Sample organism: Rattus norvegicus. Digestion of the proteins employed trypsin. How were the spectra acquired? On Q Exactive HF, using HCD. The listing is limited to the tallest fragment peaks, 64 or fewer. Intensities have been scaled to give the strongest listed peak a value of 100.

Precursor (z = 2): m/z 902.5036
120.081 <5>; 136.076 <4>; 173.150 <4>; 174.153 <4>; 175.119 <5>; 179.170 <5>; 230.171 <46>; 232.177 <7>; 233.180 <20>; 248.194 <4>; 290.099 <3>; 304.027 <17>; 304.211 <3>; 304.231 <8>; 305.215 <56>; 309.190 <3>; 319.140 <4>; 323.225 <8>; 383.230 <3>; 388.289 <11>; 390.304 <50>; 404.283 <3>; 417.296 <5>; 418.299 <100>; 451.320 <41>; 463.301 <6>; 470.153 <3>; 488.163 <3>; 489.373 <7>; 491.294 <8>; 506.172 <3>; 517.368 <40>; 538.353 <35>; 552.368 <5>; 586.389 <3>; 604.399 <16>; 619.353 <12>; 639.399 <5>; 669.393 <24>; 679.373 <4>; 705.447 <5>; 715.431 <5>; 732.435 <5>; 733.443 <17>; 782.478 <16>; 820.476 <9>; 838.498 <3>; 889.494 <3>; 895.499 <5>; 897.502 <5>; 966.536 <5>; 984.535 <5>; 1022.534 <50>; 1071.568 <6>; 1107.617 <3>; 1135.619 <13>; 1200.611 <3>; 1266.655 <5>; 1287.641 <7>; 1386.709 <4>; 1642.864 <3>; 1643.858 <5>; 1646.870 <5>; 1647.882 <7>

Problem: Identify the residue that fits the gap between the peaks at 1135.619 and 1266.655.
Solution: A residue mass of 131.040, that of methionine (M), matches the observed gap of 131.036.

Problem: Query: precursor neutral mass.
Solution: Evaluating 2 × (m/z − 1.00728) gives 1802.993 Da.

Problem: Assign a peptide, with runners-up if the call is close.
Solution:
1. (tmtpro)-LVSESSDIMSK(tmtpro) | 99%

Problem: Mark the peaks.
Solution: 451.320 is y1; 538.353 is y2; 669.393 is y3; 782.478 is y4; 897.502 is y5; 984.535 is y6; 1071.568 is y7; 1200.611 is y8; 1287.641 is y9; 1386.709 is y10; 418.299 is b1; 517.368 is b2; 604.399 is b3; 733.443 is b4; 820.476 is b5; 1022.534 is b7; 1135.619 is b8; 1266.655 is b9; 586.389 is b3-H2O; 715.431 is b4-H2O; 889.494 is b6-H2O; 390.304 is a1; 489.373 is a2; 705.447 is a4; 1107.617 is a8; 290.099 is int(SSD); 305.215 is whole tag